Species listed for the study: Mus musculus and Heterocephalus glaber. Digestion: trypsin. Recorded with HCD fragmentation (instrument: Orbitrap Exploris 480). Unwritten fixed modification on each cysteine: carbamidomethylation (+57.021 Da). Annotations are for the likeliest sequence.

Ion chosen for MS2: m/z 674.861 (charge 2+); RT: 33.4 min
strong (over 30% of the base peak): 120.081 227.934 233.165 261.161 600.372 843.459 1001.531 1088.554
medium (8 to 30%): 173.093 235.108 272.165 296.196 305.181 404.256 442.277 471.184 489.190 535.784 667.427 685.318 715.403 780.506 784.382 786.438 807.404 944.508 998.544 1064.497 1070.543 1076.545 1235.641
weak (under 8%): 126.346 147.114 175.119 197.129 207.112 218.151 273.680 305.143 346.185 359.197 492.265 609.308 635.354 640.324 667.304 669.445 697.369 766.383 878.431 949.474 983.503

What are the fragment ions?
y(1) +K: 147.114
y(2) +A: 218.151
y(3) +S: 305.181
y(4) +V: 404.256
y(6) +PV: 600.372
y(7) +D: 715.403
y(8) +A: 786.438
y(9) +G: 843.459
y(10) +T: 944.508
y(11) +G: 1001.531
y(12) +S: 1088.554
y(13) +F: 1235.641
b(2) +IF: 261.161
y(11)-H2O²⁺: 492.265
y(12)-H2O: 1070.543
y(12)-H2O²⁺: 535.784
y(13)-H2O²⁺: 609.308
a(2): 233.165
internal PV: 197.129
internal FS-CO: 207.112
internal FS: 235.108
internal PVV: 296.196
immonium F: 120.081

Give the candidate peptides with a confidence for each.
- IFSGTGADPVVSAK [99%]

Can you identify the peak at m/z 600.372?
The ion at m/z 600.372 is y(6), corresponding to the last 6 residues (PVVSAK), charge 1+.

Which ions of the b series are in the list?
b2.

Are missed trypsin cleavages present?
None.